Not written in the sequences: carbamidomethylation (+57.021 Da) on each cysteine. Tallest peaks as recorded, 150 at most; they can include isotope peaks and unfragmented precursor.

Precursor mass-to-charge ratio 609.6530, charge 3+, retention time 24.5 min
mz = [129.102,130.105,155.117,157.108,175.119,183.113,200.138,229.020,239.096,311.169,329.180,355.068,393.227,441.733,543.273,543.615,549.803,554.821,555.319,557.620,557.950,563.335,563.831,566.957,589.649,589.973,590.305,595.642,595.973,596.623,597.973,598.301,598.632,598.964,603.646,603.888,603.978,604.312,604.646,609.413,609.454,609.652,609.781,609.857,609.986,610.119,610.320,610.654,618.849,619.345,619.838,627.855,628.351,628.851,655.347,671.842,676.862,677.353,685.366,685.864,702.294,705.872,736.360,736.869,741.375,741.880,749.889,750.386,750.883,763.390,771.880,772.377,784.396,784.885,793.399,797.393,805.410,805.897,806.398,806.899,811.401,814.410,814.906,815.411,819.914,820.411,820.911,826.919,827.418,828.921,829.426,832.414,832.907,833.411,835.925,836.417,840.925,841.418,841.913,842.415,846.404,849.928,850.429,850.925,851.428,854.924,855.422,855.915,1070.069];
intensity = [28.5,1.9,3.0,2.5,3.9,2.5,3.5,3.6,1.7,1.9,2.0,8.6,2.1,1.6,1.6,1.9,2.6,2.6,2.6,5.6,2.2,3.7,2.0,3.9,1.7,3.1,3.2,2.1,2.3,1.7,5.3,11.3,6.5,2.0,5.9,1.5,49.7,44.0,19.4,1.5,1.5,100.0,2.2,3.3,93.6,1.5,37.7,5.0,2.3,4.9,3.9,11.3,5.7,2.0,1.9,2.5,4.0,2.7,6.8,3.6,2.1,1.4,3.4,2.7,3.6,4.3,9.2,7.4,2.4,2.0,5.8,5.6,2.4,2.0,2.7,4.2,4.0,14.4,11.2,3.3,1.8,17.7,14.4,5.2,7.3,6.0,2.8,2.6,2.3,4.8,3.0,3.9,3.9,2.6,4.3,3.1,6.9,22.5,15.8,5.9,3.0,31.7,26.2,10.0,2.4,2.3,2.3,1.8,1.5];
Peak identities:
- y1, 175.119
- y6 2+, 393.227
- y9 2+, 563.335
- y10 2+, 627.855
- y11 2+, 685.366
- y12 2+, 749.889
- y13 2+, 814.410
- y13 3+, 543.273
- y14 2+, 849.928
- y14 3+, 566.957
- b2, 200.138
- b3, 329.180
- b6, 702.294
- b14 2+, 826.919
- y1-H2O, 157.108
- y7-NH3 2+, 441.733
- y9-NH3 2+, 554.821
- y10-H2O 2+, 618.849
- y10-NH3 2+, 619.345
- y12-NH3 2+, 741.375
- y13-H2O 2+, 805.410
- y13-NH3 2+, 805.897
- y14-H2O 2+, 840.925
- y14-NH3 2+, 841.418
- b2-NH3, 183.113
- b3-H2O, 311.169
- precursor-H2O 3+, 603.646
- precursor-NH3 3+, 603.978
- precursor 3+, 609.652
- y9-NH3 2+ isotope, 555.319
- precursor-NH3 3+ isotope, 604.312
- precursor-NH3 3+ 2nd isotope, 604.646
- precursor 3+ isotope, 609.986
- precursor 3+ 2nd isotope, 610.320
- precursor 3+ 3rd isotope, 610.654
- y10 2+ isotope, 628.351
- y10 2+ 2nd isotope, 628.851
- y11 2+ isotope, 685.864
- y12-NH3 2+ isotope, 741.880
- y12 2+ isotope, 750.386
- y12 2+ 2nd isotope, 750.883
- y13-NH3 2+ isotope, 806.398
- y13-NH3 2+ 2nd isotope, 806.899
- y13 2+ isotope, 814.906
- y13 2+ 2nd isotope, 815.411
- b14 2+ isotope, 827.418
- y14-NH3 2+ isotope, 841.913
- y14-NH3 2+ 2nd isotope, 842.415
- y14 2+ isotope, 850.429
- y14 2+ 2nd isotope, 850.925
- y14 2+ 3rd isotope, 851.428
Suggested sequence: KAEEDEILNRSPRNR
Confidence: 0.99
Other contenders: none in contention
Mods: none; Formula: C74H127N27O27; Precursor error: -1.3 ppm; Cleavages seen: 8 of 14; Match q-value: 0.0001; Protein match: Calnexin (CANX, P27824); Location: 573-587; Observed mass: 1825.937 Da

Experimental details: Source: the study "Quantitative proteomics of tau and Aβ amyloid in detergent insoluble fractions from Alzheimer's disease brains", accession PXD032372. Sample: Homo sapiens. Conditions of this sample: material: frontal cortex; clinical group: Alzheimer's disease. Protease for the digest: Lys-N. These are HCD spectra acquired on Orbitrap Eclipse.